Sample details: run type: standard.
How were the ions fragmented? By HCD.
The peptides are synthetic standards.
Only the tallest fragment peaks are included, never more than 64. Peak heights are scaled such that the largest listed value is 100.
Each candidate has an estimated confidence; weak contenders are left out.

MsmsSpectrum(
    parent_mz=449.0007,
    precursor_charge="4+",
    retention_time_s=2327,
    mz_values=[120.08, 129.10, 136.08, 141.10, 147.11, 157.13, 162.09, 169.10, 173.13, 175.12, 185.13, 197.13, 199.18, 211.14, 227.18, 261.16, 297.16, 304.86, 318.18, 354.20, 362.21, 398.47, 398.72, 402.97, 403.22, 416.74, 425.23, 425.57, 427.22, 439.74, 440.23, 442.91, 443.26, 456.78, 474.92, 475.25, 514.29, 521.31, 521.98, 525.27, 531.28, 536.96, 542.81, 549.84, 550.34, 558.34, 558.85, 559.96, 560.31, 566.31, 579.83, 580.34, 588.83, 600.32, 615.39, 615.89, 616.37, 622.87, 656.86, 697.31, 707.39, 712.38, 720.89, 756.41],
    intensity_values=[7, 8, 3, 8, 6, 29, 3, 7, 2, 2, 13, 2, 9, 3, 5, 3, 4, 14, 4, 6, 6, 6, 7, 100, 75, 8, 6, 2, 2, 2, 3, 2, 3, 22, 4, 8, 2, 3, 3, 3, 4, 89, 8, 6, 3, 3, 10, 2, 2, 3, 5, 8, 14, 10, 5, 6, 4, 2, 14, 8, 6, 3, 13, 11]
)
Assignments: y1 +R = 175.12; y7++ = 456.78; y7+++ = 304.86; y8++ +D = 514.29; y9++ +G = 542.81; y9+++ = 362.21; y10++ +D = 600.32; y11++ +L = 656.86; y12++ +Q = 720.89; y13++ +A = 756.41; y14+++ +P = 536.96; y14++++ = 402.97; b2 +AL = 185.13; y12-NH3++ = 712.38; a2 = 157.13; internal-PAQ = 297.16; internal-PAQLD = 525.27; immonium F = 120.08; y14++++ 13C = 403.22
Proposed sequence: ALPAQLDGDLRFHALR (prob. 0.99)
Formula: C80H129N25O22
Theoretical neutral mass: 1791.9744 Da
Precursor mass error: -0.4 ppm
Explained intensity: 66%
Observed mass: 1791.974 Da
Order not fixed by the main ion series: A1-L2, L10-L15